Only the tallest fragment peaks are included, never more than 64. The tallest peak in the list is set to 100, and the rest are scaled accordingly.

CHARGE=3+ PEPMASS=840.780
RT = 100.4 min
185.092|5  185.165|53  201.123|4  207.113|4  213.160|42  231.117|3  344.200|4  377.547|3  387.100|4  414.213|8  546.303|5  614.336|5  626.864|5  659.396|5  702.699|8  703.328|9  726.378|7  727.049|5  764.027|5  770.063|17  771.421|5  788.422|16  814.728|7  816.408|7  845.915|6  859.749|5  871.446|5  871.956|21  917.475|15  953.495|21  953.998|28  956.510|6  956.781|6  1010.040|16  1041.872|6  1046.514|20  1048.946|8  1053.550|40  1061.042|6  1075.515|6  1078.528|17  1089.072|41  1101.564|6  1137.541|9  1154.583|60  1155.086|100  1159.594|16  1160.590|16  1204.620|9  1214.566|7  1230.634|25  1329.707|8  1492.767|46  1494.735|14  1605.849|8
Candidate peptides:
1) LVMASLYHIYVALEEEIERNK, 0.99
Molecular formula: C114H182N28O34S
Calculated monoisotopic mass: 2519.3094 Da
Intensity explained: 77%
From protein: Heme oxygenase 1 (HMOX1, P09601)
Taxon: Homo sapiens
Fragment assignments: 185.165: a_2, 201.123: internal SL, 213.160: b_2, 231.117: internal VM, 344.200: b_3, 414.213: internal LYH, 546.303: y_4, 659.396: y_5, 726.378: y_18+++, 770.063: y_19+++, 788.422: y_6, 871.956: y_14++, 917.475: y_7, 953.495: y_15++, 953.998: y_15++ M+1, 1010.040: y_16++, 1046.514: y_8, 1053.550: y_17++, 1089.072: y_18++, 1154.583: y_19++, 1155.086: y_19++ M+1, 1159.594: y_9, 1160.590: y_9 M+1, 1230.634: y_10, 1329.707: y_11, 1492.767: y_12, 1605.849: y_13

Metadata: The sample derives from Homo sapiens. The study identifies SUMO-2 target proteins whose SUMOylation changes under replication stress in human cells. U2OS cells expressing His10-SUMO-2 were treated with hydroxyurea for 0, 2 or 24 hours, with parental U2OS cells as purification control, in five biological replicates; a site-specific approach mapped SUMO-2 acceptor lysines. Sample details: strain: U2OS; treatment: hydroxyurea; time: 2 h; extract: His10-SUMO-2 conjugate purification (denaturing). Digestion: trypsin. Fragmented by HCD.